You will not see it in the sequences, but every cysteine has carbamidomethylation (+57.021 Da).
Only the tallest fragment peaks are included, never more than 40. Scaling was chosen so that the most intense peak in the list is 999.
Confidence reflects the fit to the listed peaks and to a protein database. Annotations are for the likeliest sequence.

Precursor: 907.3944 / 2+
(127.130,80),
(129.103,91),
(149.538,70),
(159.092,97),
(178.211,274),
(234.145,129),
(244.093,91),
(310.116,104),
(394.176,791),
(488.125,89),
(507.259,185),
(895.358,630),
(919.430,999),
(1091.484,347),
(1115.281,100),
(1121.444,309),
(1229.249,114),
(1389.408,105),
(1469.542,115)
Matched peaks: 234.145 (y2) | 394.176 (y3) | 507.259 (y4) | 919.430 (y7) | 1091.484 (y9) | 244.093 (b3) | 895.358 (b10) | 1121.444 (b12) | 129.103 (y1-H2O) | 310.116 (internal-HGD) | 159.092 (Imm-W)
ID: GEGVDAGHGDPEWICSK
Confidence: 90%
Mods: only the fixed ones; Formula: C76H112N22O28S; Calculated monoisotopic mass: 1812.7737 Da; Precursor mass error: +0.3 ppm; Matched intensity: 80%; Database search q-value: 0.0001; Precursor neutral mass: 1812.774 Da; Order not shown by the fragments: G1-G3, V4-H8, G9-D10, P11-E12, S16-K17

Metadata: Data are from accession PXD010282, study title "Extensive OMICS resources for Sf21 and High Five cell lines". Species listed for the study: Spodoptera frugiperda and Trichoplusia ni. Conditions of this sample: strain: High Five; material: cells; extract: tryptic peptides, high pH reversed-phase prefractionated; method: MaxQuant Andromeda peak list, HCD FTMS. The sample was digested using trypsin. Fragments with a clear isotope pattern were recalculated as singly charged ions.